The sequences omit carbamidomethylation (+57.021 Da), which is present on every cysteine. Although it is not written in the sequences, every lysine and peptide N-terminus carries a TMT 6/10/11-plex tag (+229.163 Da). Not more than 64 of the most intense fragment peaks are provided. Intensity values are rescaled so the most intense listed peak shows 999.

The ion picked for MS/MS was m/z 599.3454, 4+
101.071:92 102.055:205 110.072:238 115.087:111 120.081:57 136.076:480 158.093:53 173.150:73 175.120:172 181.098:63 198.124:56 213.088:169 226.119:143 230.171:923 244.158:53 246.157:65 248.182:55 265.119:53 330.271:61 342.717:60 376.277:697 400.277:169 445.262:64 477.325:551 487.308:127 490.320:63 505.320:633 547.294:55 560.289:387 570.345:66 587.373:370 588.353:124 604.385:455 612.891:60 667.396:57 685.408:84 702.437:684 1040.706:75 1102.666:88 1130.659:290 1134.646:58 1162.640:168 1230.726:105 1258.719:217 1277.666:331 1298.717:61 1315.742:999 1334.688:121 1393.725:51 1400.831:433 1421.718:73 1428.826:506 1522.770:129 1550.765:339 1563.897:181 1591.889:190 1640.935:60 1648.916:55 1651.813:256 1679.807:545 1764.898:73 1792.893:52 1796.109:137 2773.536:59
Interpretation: SQDVNKQGLYTPQTK, 99%
Mods: only the fixed ones
Precursor mass error: +0.1 ppm
Cleavages seen: 10 of 14
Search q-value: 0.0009
Protein match: Kinetochore protein NDC80 homolog (NDC80, O14777)
Species: Homo sapiens
Fragment matches:
imm. Q	101.071
imm. Y	136.076
int. PQ-CO	198.124
int. PQ	226.119
cleaved tag	230.171
int. YT	265.119
y4-H2O++	342.717
y1	376.277
b2	445.262
y2	477.325
b3	560.289
y3-H2O	587.373
y3-NH3	588.353
y4-NH3	685.408
y4	702.437
a6	1102.666
b6	1130.659
a7	1230.726
b7	1258.719
b8-NH3	1298.717
b8	1315.742
a9	1400.831
b9	1428.826
a10	1563.897
b10	1591.889

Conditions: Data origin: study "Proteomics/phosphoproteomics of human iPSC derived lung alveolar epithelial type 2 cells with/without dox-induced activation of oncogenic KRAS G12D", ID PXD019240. The sample analysed here came from Homo sapiens. Conditions of this sample: strain: iPSC line with NKX2-1 GFP and SFTPC tdTomato reporters; material: iPSC-derived alveolar epithelial type 2 cells; genotype: doxycycline-inducible KRAS G12D in AAVS1; extract: whole proteome; tmt mix: doxycycline vs vehicle. Proteolysis was carried out with trypsin. The instrument used was Q Exactive HF-X. Processing: isotope clusters collapsed and converted to charge 1; other peaks left as measured.